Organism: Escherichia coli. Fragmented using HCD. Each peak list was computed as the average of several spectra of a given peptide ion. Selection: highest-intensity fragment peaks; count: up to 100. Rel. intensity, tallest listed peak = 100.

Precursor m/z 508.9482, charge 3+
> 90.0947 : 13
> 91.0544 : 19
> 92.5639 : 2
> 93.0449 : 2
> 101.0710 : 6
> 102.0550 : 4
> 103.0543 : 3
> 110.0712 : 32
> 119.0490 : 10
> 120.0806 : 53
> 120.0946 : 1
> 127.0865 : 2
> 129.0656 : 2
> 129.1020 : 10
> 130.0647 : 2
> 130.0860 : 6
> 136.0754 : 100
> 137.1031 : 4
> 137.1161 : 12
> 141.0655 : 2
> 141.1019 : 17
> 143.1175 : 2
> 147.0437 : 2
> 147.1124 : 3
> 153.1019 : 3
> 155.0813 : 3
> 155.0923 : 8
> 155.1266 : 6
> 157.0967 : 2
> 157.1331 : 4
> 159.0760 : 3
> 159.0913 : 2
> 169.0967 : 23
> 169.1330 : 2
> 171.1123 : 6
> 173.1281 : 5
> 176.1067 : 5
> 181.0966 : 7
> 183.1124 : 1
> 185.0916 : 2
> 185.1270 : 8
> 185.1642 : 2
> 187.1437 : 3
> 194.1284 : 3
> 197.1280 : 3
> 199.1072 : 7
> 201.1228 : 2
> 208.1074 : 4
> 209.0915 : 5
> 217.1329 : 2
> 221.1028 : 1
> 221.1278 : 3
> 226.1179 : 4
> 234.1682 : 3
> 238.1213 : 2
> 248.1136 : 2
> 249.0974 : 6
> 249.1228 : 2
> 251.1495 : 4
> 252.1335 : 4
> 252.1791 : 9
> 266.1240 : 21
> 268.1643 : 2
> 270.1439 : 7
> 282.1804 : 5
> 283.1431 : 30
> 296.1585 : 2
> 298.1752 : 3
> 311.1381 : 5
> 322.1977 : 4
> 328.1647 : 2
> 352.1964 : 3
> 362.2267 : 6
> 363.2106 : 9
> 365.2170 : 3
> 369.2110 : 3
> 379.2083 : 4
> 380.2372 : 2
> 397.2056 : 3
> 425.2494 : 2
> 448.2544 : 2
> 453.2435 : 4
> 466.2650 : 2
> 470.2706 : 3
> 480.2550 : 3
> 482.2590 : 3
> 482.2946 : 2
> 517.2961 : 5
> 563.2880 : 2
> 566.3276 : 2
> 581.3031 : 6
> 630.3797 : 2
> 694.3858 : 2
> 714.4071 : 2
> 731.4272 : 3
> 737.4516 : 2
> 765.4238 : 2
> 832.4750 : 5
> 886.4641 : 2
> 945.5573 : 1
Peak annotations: y1 +K(+8) (155.1266); y2 +P (252.1791); y3 +Q (380.2372); y4 +H (517.2961); y5 +I (630.3797); y6 +T (731.4272); y7 +T (832.4750); y8 +L (945.5573); b2 +YF (311.1381); y1-H2O (137.1161); y2-H2O (234.1682); y3-H2O (362.2267); y3-NH3 (363.2106); y6-NH3 (714.4071); a2 (283.1431); int. PA-CO (141.1019); int. AL-CO (157.1331); int. PA (169.0967); int. TP-CO (171.1123); int. TP-H2O (181.0966); int. AL (185.1270); int. TP (199.1072); int. FT-CO (221.1278); int. QP (226.1179); int. FT (249.1228); int. IH (251.1495); int. TPA-H2O (252.1335); int. HQ (266.1240); int. TPA (270.1439); int. PAL (282.1804); int. TIH (352.1964); int. IHQ (379.2083); int. TTIH (453.2435); int. TIHQ (480.2550); Imm-Q (101.0710); Imm-H (110.0712); Imm-F (120.0806); Imm-Y (136.0754)
Match: YFTPALTTIHQPK(+8)
Certainty: high, 99%
Modified residues: a heavy SILAC label on K13; Elemental formula: C66[13C]6H109N15[15N]2O19; Theoretical neutral mass: 1523.8228 Da; Explained intensity: 67%; Species: Escherichia coli; Residues whose order the peaks leave open: Y1-F2, T3-A5